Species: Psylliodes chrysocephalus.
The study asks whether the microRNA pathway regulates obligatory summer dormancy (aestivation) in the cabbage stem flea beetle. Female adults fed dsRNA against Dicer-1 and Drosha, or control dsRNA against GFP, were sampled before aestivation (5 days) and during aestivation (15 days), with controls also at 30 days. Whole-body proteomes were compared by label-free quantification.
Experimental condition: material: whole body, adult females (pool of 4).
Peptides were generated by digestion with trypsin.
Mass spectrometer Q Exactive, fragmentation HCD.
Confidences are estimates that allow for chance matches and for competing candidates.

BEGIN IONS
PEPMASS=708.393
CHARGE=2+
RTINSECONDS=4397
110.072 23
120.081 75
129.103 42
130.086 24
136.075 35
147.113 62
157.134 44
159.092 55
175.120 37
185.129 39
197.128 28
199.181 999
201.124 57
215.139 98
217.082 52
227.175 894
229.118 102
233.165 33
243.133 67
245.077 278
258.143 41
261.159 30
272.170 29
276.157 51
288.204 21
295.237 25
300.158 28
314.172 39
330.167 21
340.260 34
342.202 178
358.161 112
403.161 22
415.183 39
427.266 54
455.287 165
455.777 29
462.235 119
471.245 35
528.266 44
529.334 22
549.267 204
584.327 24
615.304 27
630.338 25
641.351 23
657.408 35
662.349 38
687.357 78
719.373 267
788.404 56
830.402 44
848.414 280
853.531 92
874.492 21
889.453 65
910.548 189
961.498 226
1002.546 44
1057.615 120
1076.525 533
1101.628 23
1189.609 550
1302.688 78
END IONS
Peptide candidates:
1) ILIDIEGLSWEK (prob. 0.99)
Calculated monoisotopic mass: 1414.7708 Da; Intensity explained: 75%; Backbone bonds with an ion: 11 of 11; Protein: Alpha-1,4 glucan phosphorylase (PSYICH_LOCUS817, A0A9P0CIF6); Position in protein: 353-364; Organism: Psylliodes chrysocephalus; Order taken from the database: none
Matched peaks:
- y1, 147.113
- y2, 276.157
- y3, 462.235
- y4, 549.267
- y5, 662.349
- y6, 719.373
- y7, 848.414
- y8, 961.498
- y9, 1076.525
- y10, 1189.609
- y11, 1302.688
- b2, 227.175
- b3, 340.260
- b4, 455.287
- y1-H2O, 129.103
- y1-NH3, 130.086
- y2-H2O, 258.143
- y7-H2O, 830.402
- a2, 199.181
- internal-LS, 201.124
- internal-IE-CO, 215.139
- internal-ID, 229.118
- internal-IE, 243.133
- internal-IEG, 300.158
- internal-LID, 342.202
- internal-DIE, 358.161
- internal-SWE, 403.161
- internal-DIEG, 415.183
- internal-IDIE, 471.245
- W immonium, 159.092